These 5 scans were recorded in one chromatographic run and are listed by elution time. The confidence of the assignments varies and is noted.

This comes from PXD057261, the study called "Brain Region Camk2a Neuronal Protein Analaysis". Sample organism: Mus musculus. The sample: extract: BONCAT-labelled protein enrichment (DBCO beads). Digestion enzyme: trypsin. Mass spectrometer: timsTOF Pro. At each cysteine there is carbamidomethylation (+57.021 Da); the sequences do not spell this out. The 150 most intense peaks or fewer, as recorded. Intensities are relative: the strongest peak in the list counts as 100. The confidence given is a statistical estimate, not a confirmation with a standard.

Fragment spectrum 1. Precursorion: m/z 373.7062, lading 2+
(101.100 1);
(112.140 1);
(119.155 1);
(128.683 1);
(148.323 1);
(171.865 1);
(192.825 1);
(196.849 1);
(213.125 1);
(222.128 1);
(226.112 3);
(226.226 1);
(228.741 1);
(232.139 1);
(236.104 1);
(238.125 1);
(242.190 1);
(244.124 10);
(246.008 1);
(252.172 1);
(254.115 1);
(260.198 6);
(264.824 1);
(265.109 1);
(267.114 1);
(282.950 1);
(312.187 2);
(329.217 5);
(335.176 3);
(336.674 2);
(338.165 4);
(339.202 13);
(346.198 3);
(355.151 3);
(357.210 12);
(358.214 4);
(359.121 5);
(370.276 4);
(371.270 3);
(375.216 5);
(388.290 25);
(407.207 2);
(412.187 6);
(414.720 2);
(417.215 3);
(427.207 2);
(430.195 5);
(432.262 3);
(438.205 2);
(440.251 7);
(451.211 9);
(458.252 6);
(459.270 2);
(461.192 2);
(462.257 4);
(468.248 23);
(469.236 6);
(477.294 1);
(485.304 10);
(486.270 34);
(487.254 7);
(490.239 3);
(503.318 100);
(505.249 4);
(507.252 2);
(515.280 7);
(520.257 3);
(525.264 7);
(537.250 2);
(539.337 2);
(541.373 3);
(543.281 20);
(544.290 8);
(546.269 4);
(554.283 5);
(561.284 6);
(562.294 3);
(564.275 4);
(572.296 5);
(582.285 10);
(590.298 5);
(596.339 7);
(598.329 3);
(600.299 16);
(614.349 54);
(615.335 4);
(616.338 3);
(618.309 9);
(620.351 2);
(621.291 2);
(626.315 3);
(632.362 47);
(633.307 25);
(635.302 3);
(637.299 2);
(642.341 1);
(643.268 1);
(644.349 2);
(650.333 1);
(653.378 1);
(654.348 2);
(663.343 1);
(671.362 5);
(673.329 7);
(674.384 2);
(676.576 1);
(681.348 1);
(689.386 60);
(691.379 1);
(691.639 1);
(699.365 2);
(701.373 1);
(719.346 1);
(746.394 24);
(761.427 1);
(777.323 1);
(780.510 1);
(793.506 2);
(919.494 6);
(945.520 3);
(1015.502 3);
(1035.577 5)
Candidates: {"GGEDKLK": "very high, 99%"}
Precursor neutral mass: 745.398 Da
Interpreted peaks: 260.198 -> y2, 388.290 -> y3, 503.318 -> y4, 632.362 -> y5, 689.386 -> y6, 359.121 -> b4, 600.299 -> b6, 371.270 -> y3-NH3, 485.304 -> y4-H2O, 614.349 -> y5-H2O, 615.335 -> y5-NH3, 671.362 -> y6-H2O, 582.285 -> b6-H2O, 430.195 -> GEDK internal, 616.338 -> y5-NH3 13C

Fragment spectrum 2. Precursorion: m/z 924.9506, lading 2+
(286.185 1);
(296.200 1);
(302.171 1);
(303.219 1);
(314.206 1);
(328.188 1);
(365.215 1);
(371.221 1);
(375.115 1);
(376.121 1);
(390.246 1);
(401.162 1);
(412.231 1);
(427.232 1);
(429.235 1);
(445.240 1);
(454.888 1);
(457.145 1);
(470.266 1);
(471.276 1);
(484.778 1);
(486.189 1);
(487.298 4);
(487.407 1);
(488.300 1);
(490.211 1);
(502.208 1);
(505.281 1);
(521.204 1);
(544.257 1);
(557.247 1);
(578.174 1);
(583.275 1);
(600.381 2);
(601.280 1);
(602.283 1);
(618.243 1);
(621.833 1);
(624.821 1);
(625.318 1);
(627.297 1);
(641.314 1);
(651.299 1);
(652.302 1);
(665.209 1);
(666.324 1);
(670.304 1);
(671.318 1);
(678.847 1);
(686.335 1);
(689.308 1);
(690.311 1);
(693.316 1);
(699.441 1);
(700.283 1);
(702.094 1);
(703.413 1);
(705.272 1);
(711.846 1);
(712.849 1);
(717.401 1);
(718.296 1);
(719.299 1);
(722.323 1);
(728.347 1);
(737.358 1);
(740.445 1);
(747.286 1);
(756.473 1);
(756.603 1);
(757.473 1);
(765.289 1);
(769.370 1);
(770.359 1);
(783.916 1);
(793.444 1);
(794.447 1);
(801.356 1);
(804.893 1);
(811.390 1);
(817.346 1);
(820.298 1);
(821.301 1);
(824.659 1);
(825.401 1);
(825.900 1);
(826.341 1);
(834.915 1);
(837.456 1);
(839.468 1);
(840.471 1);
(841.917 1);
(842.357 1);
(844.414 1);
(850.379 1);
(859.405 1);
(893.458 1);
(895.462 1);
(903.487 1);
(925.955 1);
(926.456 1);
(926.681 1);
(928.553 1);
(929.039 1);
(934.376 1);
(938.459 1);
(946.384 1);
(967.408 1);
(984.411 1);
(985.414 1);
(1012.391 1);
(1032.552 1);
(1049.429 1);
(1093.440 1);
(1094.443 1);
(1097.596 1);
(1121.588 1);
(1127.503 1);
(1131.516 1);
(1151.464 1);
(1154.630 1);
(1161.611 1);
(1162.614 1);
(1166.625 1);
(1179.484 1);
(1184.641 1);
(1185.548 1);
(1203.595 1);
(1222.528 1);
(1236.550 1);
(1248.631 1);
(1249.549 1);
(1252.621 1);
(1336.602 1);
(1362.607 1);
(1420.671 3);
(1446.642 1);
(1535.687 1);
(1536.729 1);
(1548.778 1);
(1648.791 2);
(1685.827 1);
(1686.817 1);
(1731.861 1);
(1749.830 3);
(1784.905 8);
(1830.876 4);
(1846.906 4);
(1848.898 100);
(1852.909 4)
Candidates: {"VTLDGDSEEM[Oxidation]GVIPSKR": "high, 90%"}
Precursor neutral mass: 1847.887 Da
Interpreted peaks: 390.246 -> y3, 487.298 -> y4, 600.381 -> y5, 756.473 -> y7, 1032.552 -> y9, 1248.631 -> y11, 624.821 -> y11²⁺, 1420.671 -> y13, 1535.687 -> y14, 1648.791 -> y15, 1749.830 -> y16, 314.206 -> b3, 429.235 -> b4, 601.280 -> b6, 1093.440 -> b10, 1362.607 -> b13, 286.185 -> y2-NH3, 1097.596 -> y10-CH4SO, 1685.827 -> y16-CH4SO, 296.200 -> b3-H2O, 583.275 -> b6-H2O, 670.304 -> b7-H2O, 1848.898 -> prec, 488.300 -> y4 13C, 757.473 -> y7 13C, 1686.817 -> y16-CH4SO 13C

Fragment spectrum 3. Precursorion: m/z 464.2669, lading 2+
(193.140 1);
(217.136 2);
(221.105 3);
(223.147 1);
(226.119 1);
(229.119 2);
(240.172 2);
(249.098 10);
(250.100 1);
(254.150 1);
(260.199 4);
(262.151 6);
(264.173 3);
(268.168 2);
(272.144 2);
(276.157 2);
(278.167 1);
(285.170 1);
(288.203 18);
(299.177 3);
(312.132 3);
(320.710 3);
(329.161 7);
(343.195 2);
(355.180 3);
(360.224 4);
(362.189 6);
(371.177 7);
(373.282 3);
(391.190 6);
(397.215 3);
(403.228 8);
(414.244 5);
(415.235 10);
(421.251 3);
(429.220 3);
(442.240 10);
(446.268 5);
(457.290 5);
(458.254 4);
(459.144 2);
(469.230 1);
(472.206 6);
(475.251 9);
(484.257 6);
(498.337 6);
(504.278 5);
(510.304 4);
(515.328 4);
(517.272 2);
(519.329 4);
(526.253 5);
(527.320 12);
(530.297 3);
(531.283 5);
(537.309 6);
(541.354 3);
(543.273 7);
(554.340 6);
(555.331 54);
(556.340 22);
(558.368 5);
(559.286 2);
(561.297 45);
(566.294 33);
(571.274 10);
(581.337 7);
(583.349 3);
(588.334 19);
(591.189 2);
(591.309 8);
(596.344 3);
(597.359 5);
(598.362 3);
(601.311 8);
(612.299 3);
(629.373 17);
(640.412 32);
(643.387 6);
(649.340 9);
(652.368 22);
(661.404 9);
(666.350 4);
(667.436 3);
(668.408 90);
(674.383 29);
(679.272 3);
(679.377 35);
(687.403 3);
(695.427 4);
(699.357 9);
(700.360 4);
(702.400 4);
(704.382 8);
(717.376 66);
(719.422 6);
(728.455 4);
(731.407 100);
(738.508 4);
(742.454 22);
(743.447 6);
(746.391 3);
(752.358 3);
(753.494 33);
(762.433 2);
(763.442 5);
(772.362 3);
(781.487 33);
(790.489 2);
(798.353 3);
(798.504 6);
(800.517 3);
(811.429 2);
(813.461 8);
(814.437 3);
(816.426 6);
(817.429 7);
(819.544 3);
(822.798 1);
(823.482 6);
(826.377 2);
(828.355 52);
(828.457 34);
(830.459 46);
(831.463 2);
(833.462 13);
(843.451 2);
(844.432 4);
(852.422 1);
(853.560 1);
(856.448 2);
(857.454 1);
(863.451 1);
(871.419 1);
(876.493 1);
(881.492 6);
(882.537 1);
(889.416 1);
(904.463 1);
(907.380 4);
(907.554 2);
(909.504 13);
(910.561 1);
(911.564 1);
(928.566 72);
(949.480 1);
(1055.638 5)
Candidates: {"VPGLGLESR": "very high, 99%"}
Precursor neutral mass: 926.519 Da
Interpreted peaks: 262.151 -> y2, 391.190 -> y3, 504.278 -> y4, 561.297 -> y5, 674.383 -> y6, 731.407 -> y7, 828.457 -> y8, 254.150 -> b3, 811.429 -> y8-NH3, 519.329 -> b6-H2O

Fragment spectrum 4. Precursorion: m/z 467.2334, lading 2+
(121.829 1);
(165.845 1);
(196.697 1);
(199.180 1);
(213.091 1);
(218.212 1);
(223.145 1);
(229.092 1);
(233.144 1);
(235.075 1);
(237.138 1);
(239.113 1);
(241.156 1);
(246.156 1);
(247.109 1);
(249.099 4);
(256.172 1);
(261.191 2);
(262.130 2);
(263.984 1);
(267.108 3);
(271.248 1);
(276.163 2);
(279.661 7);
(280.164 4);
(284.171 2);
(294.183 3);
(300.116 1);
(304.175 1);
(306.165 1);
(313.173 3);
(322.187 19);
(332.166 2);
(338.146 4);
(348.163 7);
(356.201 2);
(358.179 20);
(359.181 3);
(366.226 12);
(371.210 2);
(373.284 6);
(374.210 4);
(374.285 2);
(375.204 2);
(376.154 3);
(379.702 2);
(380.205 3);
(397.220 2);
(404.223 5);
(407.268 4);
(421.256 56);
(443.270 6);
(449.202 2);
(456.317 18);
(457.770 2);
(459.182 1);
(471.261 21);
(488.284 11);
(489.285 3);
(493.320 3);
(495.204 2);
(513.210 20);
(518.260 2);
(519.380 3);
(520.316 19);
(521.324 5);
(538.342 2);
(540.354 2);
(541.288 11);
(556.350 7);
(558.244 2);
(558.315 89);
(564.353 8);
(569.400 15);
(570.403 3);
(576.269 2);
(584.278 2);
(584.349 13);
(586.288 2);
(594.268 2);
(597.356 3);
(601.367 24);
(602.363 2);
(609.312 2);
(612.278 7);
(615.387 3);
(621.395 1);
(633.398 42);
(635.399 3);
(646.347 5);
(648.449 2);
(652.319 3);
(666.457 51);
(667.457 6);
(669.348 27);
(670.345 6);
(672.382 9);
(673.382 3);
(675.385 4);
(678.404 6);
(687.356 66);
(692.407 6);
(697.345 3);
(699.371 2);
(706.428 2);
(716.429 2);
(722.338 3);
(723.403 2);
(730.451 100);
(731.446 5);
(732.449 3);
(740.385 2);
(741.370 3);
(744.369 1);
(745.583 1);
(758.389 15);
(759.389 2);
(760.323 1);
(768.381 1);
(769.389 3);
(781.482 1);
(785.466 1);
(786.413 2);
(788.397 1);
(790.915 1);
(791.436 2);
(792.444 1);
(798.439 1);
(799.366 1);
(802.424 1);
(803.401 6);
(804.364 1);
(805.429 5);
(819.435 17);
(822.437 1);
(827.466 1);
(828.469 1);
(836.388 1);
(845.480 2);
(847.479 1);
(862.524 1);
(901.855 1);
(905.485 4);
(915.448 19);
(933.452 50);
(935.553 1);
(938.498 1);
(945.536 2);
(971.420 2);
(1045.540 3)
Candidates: {"[Gln->pyro-Glu]-QWSQVFR": "moderate, 65%"}
Precursor neutral mass: 932.452 Da
Interpreted peaks: 322.187 -> y2, 421.256 -> y3, 822.437 -> y6, 513.210 -> b4, 612.278 -> b5, 304.175 -> y2-H2O, 404.223 -> y3-NH3, 495.204 -> b4-H2O, 594.268 -> b5-H2O, 933.452 -> prec

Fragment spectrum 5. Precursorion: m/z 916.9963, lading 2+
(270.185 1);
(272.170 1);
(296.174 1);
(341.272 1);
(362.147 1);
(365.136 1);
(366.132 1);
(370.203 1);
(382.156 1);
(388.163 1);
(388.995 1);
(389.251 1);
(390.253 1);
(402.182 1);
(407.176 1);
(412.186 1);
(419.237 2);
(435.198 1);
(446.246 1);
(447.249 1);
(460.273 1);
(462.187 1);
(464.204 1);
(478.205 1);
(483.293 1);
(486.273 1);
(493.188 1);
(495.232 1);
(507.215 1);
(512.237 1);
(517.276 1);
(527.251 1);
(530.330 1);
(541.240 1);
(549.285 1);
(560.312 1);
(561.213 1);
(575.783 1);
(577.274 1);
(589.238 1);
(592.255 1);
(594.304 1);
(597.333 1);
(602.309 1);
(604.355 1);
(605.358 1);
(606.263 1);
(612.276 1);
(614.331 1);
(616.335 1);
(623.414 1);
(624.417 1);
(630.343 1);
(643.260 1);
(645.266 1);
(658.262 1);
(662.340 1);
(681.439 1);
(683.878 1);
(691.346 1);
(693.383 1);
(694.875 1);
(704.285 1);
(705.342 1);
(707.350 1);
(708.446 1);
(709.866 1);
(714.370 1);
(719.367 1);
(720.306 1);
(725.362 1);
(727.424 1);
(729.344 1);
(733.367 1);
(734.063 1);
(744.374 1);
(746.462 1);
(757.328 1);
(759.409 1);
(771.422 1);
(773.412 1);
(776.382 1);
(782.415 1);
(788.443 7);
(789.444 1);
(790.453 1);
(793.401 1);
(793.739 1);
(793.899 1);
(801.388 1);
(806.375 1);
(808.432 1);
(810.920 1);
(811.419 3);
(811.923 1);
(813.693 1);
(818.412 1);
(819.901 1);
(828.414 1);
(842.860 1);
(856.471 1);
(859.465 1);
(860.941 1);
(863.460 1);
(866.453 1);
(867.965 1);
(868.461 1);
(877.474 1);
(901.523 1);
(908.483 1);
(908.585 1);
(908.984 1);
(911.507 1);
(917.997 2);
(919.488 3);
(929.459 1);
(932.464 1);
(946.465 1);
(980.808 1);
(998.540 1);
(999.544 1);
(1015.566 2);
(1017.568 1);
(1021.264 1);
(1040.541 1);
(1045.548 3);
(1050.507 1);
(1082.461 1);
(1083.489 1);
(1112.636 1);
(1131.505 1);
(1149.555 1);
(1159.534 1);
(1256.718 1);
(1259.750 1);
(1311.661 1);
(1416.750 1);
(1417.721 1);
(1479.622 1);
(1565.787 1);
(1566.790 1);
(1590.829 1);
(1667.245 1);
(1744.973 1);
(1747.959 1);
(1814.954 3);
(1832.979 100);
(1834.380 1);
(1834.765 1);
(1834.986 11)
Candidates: {"VLGFCQLNLPSGKFPR": "high, 90%"}
Precursor neutral mass: 1831.978 Da
Interpreted peaks: 272.170 -> y2, 419.237 -> y3, 604.355 -> y5, 788.443 -> y7, 901.523 -> y8, 1015.566 -> y9, 1256.718 -> y11, 1416.750 -> y12, 782.415 -> y13²⁺, 810.920 -> y14²⁺, 270.185 -> b3, 577.274 -> b5, 705.342 -> b6, 818.412 -> b7, 932.464 -> b8, 1045.548 -> b9, 771.422 -> y7-NH3, 998.540 -> y9-NH3, 773.412 -> y13-H2O²⁺, 801.388 -> b7-NH3, 549.285 -> a5, 908.483 -> prec-NH3²⁺, 1832.979 -> prec, 789.444 -> y7 13C, 908.984 -> prec-NH3²⁺ 13C